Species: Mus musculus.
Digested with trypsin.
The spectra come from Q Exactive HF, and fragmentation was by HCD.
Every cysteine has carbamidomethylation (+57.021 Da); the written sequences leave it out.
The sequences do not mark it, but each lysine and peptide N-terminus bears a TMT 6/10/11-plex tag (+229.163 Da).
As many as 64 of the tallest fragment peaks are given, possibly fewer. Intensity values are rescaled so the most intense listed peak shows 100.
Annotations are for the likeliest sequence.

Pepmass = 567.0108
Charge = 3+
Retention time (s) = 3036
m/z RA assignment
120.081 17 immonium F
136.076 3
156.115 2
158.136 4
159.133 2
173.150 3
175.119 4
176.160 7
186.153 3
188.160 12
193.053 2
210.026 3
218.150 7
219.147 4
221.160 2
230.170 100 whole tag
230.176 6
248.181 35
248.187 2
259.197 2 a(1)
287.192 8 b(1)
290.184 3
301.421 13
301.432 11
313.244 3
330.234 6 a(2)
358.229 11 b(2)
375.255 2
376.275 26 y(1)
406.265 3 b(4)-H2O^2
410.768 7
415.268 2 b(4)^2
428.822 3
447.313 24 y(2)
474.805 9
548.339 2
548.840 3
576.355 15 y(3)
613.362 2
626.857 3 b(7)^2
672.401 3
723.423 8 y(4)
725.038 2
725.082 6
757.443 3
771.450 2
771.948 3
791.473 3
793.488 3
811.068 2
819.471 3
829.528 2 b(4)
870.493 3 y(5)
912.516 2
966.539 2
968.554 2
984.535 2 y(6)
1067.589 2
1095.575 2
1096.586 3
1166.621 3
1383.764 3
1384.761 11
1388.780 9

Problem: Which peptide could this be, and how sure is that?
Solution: GAKNFFEAK, probability 0.99

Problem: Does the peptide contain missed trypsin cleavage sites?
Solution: The missed-cleavage count is 1, with no cut after K3.

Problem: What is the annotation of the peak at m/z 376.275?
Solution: What appears at m/z 376.275 is y(1), namely the last residue (K), charge 1+.

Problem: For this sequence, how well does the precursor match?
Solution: Against the calculated m/z of 567.0097, the error is +1.9 ppm.